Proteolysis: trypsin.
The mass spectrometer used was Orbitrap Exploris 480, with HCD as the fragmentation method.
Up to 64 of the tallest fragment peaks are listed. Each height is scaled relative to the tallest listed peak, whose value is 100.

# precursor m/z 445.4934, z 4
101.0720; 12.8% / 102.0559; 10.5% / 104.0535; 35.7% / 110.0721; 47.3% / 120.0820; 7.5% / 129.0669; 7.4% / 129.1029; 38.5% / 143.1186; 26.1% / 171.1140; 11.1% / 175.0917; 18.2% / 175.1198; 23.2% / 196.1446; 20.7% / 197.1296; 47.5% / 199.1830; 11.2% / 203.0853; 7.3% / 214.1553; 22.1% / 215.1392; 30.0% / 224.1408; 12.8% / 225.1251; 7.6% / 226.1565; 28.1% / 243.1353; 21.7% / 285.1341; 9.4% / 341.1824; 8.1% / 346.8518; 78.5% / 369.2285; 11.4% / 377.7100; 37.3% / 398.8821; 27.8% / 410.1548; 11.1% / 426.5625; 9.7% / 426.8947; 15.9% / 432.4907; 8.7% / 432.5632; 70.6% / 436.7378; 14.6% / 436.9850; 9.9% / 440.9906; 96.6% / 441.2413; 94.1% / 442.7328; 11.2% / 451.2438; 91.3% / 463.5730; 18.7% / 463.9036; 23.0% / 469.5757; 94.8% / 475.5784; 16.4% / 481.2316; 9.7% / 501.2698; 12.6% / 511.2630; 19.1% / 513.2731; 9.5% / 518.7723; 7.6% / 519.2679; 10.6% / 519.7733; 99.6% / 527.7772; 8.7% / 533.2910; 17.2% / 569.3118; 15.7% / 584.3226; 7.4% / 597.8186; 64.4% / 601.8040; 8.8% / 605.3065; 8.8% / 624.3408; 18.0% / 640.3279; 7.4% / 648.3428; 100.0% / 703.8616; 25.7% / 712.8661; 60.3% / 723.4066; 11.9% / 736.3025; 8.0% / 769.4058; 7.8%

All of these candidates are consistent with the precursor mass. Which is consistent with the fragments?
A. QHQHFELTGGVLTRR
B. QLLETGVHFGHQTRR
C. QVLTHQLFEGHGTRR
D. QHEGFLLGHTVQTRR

Chosen: B (QLLETGVHFGHQTRR). Series b and y, matched ions: 1 for A, 14 for B, 1 for C and 1 for D.

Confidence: secure
Assigned peaks:
a1	101.0720
immonium E	102.0559
immonium H	110.0721
immonium F	120.0820
y1	175.1198
a2	214.1553
int(LE-CO)	215.1392
b2-H2O	224.1408
b2-NH3	225.1251
int(LE)	243.1353
int(HF)	285.1341
y8+++	346.8518
y6++	377.7100
y10+++	398.8821
y11+++	432.5632
parent-H2O++++	440.9906
parent-NH3++++	441.2413
y7-NH3++	442.7328
y7++	451.2438
y12+++	475.5784
y8-NH3++	511.2630
b9++	513.2731
y8++	519.7733
y9++	569.3118
y10++	597.8186
b11-NH3++	601.8040
b6-H2O	624.3408
y11++	648.3428
y12-H2O++	703.8616
y12++	712.8661
b7-H2O	723.4066
y13++	769.4058